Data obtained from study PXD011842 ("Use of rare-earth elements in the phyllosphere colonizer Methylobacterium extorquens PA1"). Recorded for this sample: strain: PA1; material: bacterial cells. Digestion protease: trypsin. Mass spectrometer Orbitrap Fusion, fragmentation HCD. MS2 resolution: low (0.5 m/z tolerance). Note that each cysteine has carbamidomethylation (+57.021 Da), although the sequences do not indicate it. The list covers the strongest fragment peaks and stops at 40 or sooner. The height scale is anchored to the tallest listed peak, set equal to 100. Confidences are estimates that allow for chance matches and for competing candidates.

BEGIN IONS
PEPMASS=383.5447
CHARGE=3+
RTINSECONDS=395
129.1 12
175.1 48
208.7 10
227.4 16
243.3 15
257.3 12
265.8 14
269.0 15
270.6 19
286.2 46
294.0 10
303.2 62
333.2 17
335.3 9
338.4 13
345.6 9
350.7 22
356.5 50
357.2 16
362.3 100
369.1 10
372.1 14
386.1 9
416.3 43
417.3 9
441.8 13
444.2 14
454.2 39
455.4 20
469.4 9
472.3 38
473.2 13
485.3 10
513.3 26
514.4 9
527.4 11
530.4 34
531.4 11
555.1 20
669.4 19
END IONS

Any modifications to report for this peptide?
Yes, the peptide bears oxidation on M5.

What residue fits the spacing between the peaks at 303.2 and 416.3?
Here the gap is 113.1, a match for leucine or isoleucine (L/I) with its residue mass of 113.1.

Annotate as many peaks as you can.
175.1 y1 | 303.2 y2 | 416.3 y3 | 208.7 y3^2 | 530.4 y4 | 265.8 y4^2 | 286.2 b2 | 472.3 b4 | 513.3 y4-17 | 454.2 b4-18 | 129.1 a1 | 357.2 a3 | 417.3 y3 isotope | 473.2 b4 isotope | 514.4 y4-17 isotope | 531.4 y4 isotope

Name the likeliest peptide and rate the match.
REVSM[Oxidation]NIKR [0.99]

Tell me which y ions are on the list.
y1, y2, y3 and y4.

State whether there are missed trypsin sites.
Missed cleavage count: 2; located after R1 and K8.

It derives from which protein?
Small ribosomal subunit protein uS13 (rpsM, A9W4R8), residues 72 to 80.